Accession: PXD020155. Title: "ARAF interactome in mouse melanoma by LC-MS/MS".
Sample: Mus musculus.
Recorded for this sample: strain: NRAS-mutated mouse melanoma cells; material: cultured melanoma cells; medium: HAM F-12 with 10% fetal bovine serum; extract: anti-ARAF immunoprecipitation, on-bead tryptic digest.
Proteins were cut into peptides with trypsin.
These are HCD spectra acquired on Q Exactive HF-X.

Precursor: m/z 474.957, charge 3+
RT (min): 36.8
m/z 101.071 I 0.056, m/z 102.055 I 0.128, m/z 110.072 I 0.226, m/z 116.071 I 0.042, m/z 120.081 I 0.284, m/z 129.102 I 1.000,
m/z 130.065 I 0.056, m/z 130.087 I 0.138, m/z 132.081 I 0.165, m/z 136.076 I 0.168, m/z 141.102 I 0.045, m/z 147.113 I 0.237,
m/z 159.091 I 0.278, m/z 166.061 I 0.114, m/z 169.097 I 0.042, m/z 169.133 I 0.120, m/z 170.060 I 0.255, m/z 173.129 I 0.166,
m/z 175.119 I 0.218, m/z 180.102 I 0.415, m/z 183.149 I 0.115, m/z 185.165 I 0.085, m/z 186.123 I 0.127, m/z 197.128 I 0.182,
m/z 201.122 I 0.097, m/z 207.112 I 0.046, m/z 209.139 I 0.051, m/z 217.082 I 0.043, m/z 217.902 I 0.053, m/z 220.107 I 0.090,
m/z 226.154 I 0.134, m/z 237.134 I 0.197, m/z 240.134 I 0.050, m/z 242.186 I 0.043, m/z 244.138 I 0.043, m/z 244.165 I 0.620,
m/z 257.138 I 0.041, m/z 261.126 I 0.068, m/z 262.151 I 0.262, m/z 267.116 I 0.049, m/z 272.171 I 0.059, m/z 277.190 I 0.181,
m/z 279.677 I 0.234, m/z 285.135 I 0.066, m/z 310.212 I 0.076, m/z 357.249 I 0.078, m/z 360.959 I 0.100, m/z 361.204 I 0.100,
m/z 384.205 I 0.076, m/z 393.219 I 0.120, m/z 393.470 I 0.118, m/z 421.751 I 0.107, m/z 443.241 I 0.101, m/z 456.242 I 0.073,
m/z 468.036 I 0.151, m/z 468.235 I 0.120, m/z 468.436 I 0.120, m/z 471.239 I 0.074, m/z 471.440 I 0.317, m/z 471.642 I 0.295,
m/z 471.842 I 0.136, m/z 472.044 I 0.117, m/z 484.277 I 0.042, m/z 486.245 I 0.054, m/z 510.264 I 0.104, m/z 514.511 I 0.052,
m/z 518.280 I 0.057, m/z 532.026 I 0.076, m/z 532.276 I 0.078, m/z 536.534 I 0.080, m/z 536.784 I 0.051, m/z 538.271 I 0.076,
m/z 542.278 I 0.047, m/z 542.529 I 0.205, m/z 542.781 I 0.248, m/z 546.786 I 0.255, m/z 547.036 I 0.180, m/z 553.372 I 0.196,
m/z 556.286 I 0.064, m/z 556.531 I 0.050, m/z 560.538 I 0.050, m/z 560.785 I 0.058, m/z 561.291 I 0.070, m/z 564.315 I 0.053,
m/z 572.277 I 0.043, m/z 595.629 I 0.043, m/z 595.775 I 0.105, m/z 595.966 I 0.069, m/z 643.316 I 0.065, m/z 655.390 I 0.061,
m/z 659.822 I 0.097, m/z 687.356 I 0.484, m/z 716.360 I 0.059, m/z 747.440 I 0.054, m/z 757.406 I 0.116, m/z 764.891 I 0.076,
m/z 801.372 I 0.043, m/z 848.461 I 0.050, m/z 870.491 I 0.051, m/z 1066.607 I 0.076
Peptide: LKEKEELPVIPK
Certainty: 90%
Share of listed intensity explained: 24% | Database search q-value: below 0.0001 | Organism: Mus musculus | Neutral mass: 1421.849 Da | Stretches of unproven order: E3-E6
Matched peaks:
mz,ion
147.113,y1
244.165,y2
357.249,y3
553.372,y5
277.190,y5++
655.390,y11++
242.186,b2
757.406,b6
870.491,b7
484.277,b8++
1066.607,b9
129.102,y1-H2O
130.087,y1-NH3
226.154,y2-H2O
102.055,E immonium